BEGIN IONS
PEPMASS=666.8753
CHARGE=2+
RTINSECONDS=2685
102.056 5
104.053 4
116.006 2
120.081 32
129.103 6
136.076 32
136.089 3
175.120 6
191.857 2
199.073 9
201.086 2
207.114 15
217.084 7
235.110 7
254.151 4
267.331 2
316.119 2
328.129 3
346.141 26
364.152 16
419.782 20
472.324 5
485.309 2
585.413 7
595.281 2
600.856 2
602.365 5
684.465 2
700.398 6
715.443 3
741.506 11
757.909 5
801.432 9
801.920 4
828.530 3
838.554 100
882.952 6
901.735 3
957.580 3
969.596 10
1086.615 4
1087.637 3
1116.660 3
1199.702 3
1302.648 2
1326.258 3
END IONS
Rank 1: ESFMPGVLLAIR
Reliability: 99%
Elemental formula: C61H101N15O16S | Precursor mass error: +6.7 ppm | Share of listed intensity explained: 65% | Bond coverage: 7 of 11 | Protein match: 4-hydroxy-tetrahydrodipicolinate reductase (dapB, A0A1M6B6A5) | Position in protein: 225-236 | Neutral mass: 1331.736 Da | Stretches of unproven order: E1-S2, G6-V7, L9-I11
Fragment annotation:
102.056 → a1
104.053 → immonium M
120.081 → immonium F
175.120 → y1
199.073 → b2-H2O
217.084 → b2
254.151 → internal PGV
346.141 → b3-H2O
364.152 → b3
419.782 → y8^2
472.324 → y4
485.309 → y9^2
585.413 → y5
741.506 → y7
838.554 → y8
969.596 → y9
1116.660 → y10
Another precursor seems to contribute: YAYSDAELEEILKEIGR (3+), giving b2 235.110, y5 602.365, y7 828.530, y8 957.580, y9 1086.615, y10 1199.702

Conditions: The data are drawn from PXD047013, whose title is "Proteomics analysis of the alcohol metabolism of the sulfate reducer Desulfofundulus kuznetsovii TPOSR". Source species: Desulfofundulus sp. TPOSR. enzyme=trypsin. The peptide ions were fragmented by HCD; the mass spectrometer was Orbitrap Exploris 480.